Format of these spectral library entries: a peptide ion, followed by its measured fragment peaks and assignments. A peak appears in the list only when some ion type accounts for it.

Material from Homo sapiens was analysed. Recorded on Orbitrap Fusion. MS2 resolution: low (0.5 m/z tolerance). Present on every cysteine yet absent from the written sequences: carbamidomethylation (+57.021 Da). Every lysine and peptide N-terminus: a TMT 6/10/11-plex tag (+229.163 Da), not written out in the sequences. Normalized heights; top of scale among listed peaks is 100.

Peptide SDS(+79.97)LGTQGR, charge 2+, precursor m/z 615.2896
175.0 3 y1
317.2 1 b1
360.2 1 y3
432.2 5 b2
566.3 100 prec-H3PO4²⁺
606.3 7 prec-H2O²⁺
631.3 3 y6
671.3 1 b5-H3PO4
700.3 3 y7-H3PO4
772.3 2 b6-H3PO4
957.4 1 b8-H3PO4
Est. probability: 0.98

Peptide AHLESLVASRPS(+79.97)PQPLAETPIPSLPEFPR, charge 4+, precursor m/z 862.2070
323.1 9 y5²⁺
384.3 16 b5²⁺
419.1 10 y3
438.2 11 b2
440.7 10 b6²⁺
471.9 18 y8²⁺
490.2 12 b7²⁺
595.2 15 b14³⁺
645.3 36 y5
646.2 17 y5 13C
647.4 49 b10²⁺
680.3 8 b4
730.3 15 b12-H3PO4²⁺
758.4 8 y6
843.2 37 b14-H3PO4²⁺
845.4 10 y7
880.4 7 b6
892.5 55 b14²⁺
925.5 8 y8-NH3
942.4 100 y8
943.4 74 y8 13C
948.1 10 b16-H3PO4²⁺
1023.5 8 b17-H2O²⁺
1032.8 16 b17²⁺
1077.1 9 y19²⁺
1097.3 13 b18²⁺
1152.5 38 y10
Est. probability: 0.95

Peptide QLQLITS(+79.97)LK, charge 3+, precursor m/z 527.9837
376.3 88 y1
377.2 2 y1 13C
379.2 20 y4²⁺
413.3 54 b5²⁺
463.9 24 b6²⁺
489.3 58 y2
521.9 21 prec-H2O³⁺
554.8 100 b8-H3PO4²⁺
558.3 2 y3-H3PO4
599.4 4 b3
712.4 10 b4
757.3 7 y4
825.5 19 b5
826.3 6 b5 13C
Est. probability: 0.98